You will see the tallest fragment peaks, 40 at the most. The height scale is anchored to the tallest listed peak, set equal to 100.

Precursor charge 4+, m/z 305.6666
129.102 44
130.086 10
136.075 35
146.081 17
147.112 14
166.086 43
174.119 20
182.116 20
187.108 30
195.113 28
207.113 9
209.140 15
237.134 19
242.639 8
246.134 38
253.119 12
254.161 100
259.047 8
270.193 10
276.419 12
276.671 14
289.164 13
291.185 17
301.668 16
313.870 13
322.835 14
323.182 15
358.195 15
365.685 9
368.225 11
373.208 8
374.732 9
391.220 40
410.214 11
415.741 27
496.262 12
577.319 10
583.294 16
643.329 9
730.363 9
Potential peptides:
* RPHVSPRHSF | 99%
Modified residues: none; Molecular formula: C54H82N20O13; Intensity explained: 46%; Cleavages seen: 7 of 9; Protein match: Transcription factor RelB (RELB, Q01201); Precursor neutral mass: 1218.637 Da; Order not fixed by the main ion series: R1-P2, P6-R7
Assigned peaks:
166.086	y1
253.119	y2
643.329	y5
730.363	y6
365.685	y6^2
322.835	y8^3
254.161	b2
391.220	b3
577.319	b5
289.164	b5^2
415.741	b7^2
323.182	b8^3
237.134	b2-17
373.208	b3-18
187.108	b3-18^2

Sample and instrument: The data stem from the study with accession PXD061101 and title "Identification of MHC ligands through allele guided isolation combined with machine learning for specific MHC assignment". Source species: Homo sapiens. Sample conditions: strain: LP-1; material: cell line MHC class I immunopeptides; extract: sequential acetonitrile elution (mix). Proteolytic digestion was not part of the sample preparation. Instrument and fragmentation method: Q Exactive, HCD.